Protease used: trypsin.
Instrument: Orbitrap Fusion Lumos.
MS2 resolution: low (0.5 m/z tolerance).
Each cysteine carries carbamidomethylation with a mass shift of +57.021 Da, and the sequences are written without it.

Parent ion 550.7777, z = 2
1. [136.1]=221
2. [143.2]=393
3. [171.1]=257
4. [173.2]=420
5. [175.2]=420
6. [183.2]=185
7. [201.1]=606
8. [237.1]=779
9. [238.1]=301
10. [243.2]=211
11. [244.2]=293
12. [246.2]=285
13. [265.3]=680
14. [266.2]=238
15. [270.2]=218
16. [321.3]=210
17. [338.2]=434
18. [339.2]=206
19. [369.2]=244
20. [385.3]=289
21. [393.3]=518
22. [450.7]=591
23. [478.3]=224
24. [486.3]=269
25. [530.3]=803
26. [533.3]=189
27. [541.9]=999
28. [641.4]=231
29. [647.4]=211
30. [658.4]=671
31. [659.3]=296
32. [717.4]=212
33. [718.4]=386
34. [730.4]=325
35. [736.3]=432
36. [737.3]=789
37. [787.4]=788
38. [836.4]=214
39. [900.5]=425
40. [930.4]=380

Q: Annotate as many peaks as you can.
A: a2 173.2; y1 175.2; b2-H2O 183.2; b2 201.1; y2 246.2; y6-H2O 2+ 385.3; y3 393.3; y7 2+ 450.7; y8 2+ 486.3; y4 530.3; precursor-H2O 2+ 541.9; y5-NH3 641.4; y5 658.4; y5 M+1 659.3; y6 787.4; y7 900.5

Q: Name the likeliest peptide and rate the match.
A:
#1 EALEQHFAR (0.99)